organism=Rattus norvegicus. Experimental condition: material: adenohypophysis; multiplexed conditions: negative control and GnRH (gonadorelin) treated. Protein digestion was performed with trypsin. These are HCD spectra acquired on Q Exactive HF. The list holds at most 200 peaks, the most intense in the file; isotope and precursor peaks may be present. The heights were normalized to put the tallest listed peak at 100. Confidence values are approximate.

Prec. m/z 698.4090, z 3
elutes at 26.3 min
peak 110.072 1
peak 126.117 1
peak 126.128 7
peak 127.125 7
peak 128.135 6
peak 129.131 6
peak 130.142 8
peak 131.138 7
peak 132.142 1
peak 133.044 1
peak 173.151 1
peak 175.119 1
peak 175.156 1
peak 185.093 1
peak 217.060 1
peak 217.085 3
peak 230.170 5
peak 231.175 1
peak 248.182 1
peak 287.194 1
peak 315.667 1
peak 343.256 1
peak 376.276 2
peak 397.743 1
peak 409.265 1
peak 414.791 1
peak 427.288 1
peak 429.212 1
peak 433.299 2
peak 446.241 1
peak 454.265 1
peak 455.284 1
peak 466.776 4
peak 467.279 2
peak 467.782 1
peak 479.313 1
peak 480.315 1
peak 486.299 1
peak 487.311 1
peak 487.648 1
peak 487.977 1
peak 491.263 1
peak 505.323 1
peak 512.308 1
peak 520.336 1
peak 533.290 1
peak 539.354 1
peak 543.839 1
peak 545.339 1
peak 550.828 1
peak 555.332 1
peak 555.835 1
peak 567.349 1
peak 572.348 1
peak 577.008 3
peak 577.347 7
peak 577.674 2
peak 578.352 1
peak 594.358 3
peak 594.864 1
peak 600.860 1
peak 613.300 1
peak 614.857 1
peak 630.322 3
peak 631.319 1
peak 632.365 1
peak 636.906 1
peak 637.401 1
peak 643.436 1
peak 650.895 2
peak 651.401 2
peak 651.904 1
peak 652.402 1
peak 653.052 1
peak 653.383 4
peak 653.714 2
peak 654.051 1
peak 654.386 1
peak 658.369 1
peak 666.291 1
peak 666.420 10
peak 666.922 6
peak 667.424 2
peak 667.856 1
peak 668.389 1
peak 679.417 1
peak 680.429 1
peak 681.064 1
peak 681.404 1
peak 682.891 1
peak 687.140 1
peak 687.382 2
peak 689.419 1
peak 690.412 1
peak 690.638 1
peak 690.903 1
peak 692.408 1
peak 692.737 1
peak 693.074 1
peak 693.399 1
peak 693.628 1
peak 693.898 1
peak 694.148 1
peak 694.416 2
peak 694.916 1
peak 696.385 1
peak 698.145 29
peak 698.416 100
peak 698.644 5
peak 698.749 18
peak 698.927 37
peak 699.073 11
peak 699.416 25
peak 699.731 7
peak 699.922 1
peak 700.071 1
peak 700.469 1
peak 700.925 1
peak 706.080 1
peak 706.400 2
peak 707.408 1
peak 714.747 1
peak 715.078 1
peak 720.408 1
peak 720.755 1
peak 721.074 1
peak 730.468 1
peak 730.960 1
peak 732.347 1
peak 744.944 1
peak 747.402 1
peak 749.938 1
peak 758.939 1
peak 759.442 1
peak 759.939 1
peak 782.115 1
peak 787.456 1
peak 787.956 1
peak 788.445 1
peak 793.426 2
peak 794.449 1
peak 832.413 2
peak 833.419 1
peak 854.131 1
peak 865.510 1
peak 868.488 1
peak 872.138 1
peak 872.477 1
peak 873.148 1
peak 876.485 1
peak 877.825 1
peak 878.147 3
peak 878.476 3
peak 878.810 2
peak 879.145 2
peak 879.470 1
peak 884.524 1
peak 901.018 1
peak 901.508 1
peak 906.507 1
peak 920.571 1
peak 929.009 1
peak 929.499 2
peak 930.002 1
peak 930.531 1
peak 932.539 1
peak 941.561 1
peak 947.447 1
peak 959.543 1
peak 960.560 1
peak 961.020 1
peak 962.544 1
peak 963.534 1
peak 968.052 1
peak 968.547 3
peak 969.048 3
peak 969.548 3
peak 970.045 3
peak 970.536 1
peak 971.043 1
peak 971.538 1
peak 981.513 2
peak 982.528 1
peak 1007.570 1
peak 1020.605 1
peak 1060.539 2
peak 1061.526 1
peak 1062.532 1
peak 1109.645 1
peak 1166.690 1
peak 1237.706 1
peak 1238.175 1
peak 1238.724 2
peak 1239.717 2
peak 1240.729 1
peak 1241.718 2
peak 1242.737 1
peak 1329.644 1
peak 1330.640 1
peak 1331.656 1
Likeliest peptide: [+229.1629]-IK[+229.1629]QEETLSEGSGK[+229.1629]
P(correct): 0.99
Mods: a TMT 6/10/11-plex tag on the N-terminus, a TMT 6/10/11-plex tag on K2 and a TMT 6/10/11-plex tag on K13 | Monoisotopic mass: 2092.1984 Da | Matched intensity: 18% | Source protein: XPC complex subunit, DNA damage recognition and repair factor (Xpc, D4A3D8) | Residues: 450-462 | Taxon: Rattus norvegicus | Precursor neutral mass: 2092.205 Da | Stretches of unproven order: K2-Q3
Assigned peaks: 130.142 is reporter ion; 131.138 is reporter ion; 126.128 is reporter ion; 127.125 is reporter ion; 577.347 is y4; 128.135 is reporter ion; 129.131 is reporter ion; 230.170 is cleaved tag; 594.358 is b6^2+; 793.426 is y6; 650.895 is b7^2+; 706.400 is y5; 651.401 is b7^2+ M+1; 694.416 is b8^2+; 433.299 is y2; 376.276 is y1; 692.737 is precursor-H2O^3+ M+1; 543.839 is b5^2+; 758.939 is b9^2+; 692.408 is precursor-H2O^3+; 652.402 is b7^2+ M+3; 651.904 is b7^2+ M+2; 694.916 is b8^2+ M+1; 787.456 is b10^2+; 479.313 is b4^2+; 759.442 is b9^2+ M+1; 787.956 is b10^2+ M+1; 594.864 is b6^2+ M+1; 693.074 is precursor-H2O^3+ M+2; 578.352 is y4 M+1; 520.336 is y3; 1007.570 is y8; 343.256 is b1; 231.175 is cleaved tag M+1; 759.939 is b9^2+ M+2; 906.507 is y7; 749.938 is b9-H2O^2+; 707.408 is y5 M+1; 414.791 is b3^2+; 126.117 is reporter ion; 132.142 is reporter ion M+1
Likely also present: [+229.1629]-GPAGPSGPIGK[+229.1629] (2+), giving 455.284 is b3; 512.308 is b4; 643.436 is y4; 941.561 is y8